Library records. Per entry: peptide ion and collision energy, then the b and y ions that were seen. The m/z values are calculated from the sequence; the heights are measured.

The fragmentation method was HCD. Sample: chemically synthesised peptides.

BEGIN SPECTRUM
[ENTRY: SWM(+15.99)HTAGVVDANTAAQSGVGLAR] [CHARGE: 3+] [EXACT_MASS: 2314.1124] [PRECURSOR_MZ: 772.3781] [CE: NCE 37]
#Mass	rel. int.	ion
175.119	0.53	y1
246.156	0.07	y2
274.119	0.13	b2
416.262	0.29	y4
443.697	0.06	b8^2
515.330	0.06	y5
550.745	0.05	b10^2
558.213	0.04	b4
572.352	0.38	y6
659.261	0.17	b5
659.383	0.64	y7
730.298	0.16	b6
787.319	0.17	b7
858.479	1.00	y9
886.388	0.37	b8
929.516	0.46	y10
985.456	0.07	b9
1030.564	0.32	y11
1100.483	0.14	b10
1144.607	0.06	y12
1215.644	0.07	y13
END SPECTRUM

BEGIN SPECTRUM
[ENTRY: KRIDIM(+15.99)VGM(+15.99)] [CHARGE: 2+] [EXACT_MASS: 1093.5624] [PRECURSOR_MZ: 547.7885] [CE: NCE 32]
#Mass	rel. int.	ion
166.053	0.79	y1
223.075	1.00	y2
285.203	0.05	b2
313.703	0.01	b5^2
322.143	0.21	y3
387.221	0.26	b6^2
398.287	0.02	b3
436.755	0.13	b7^2
465.266	0.08	b8^2
469.179	0.06	y4
513.314	0.35	b4
582.263	0.02	y5
626.398	0.22	b5
773.434	0.54	b6
872.502	0.35	b7
929.524	0.35	b8
966.475	0.01	y8
END SPECTRUM

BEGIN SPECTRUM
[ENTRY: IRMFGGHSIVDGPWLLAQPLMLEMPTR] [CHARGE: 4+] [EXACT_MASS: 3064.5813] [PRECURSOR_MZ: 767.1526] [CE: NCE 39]
#Mass	rel. int.	ion
175.119	0.47	y1
201.120	0.24	b3^2
276.167	0.03	y2
373.219	0.24	y3
400.205	0.18	b7^2
443.721	0.72	b8^2
500.263	0.23	b9^2
504.260	0.50	y4
518.594	0.03	b14^3
544.286	0.04	y9^2
548.301	0.05	b4
549.797	0.18	b10^2
607.311	0.31	b11^2
608.315	0.11	y10^2
633.302	0.31	y5
635.822	0.92	b12^2
660.349	0.04	b18^3
662.344	0.15	b6
684.348	0.50	b13^2
746.387	0.42	y6
777.388	0.53	b14^2
799.403	0.11	b7
833.930	0.37	b15^2
877.427	0.40	y7
886.435	0.11	b8
890.472	0.08	b16^2
926.994	0.04	y16^2
964.497	0.03	b26^3
990.020	0.03	b18^2
990.511	0.20	y8
999.519	0.16	b9
1087.564	1.00	y9
1090.584	0.09	y19^2
1098.588	0.11	b10
1213.615	0.23	b11
1215.622	0.23	y10
1270.636	0.19	b12
1286.660	0.14	y11
1399.744	0.05	y12
END SPECTRUM

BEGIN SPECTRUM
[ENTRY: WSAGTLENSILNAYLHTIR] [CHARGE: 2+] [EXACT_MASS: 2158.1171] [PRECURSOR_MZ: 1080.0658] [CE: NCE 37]
#Mass	rel. int.	ion
175.119	0.32	y1
274.119	0.17	b2
288.203	0.17	y2
389.251	0.46	y3
526.310	0.57	y4
639.394	0.39	y5
802.457	0.34	y6
873.494	0.42	y7
987.537	0.75	y8
1100.621	1.00	y9
1213.705	0.37	y10
1300.737	0.45	y11
1414.780	0.68	y12
1543.823	0.48	y13
1656.907	0.16	y14
1757.954	0.04	y15
END SPECTRUM

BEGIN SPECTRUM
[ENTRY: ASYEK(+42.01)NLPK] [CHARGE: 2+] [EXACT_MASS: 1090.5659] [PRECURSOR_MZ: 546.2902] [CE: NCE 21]
#Mass	rel. int.	ion
147.113	0.04	y1
159.076	0.12	b2
244.166	0.50	y2
322.140	0.03	b3
357.250	0.05	y3
385.724	0.01	y6^2
451.182	0.05	b4
467.256	1.00	y7^2
471.293	0.10	y4
510.772	0.25	y8^2
621.288	0.04	b5
641.398	0.22	y5
735.331	0.03	b6
770.441	0.31	y6
848.415	0.19	b7
933.504	0.28	y7
945.468	0.02	b8
1020.536	0.03	y8
END SPECTRUM

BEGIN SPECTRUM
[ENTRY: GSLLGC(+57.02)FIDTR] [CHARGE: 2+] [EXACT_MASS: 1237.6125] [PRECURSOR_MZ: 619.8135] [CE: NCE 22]
#Mass	rel. int.	ion
175.119	0.02	y1
258.145	0.47	b3
276.167	0.16	y2
371.229	0.30	b4
391.194	0.16	y3
406.192	0.01	y6^2
428.250	0.07	b5
491.245	0.21	y8^2
504.278	0.09	y4
547.787	0.19	y9^2
588.281	0.04	b6
591.303	0.02	y10^2
651.346	0.15	y5
735.349	0.03	b7
811.377	0.19	y6
848.433	0.04	b8
868.398	1.00	y7
963.460	0.04	b9
981.482	0.21	y8
END SPECTRUM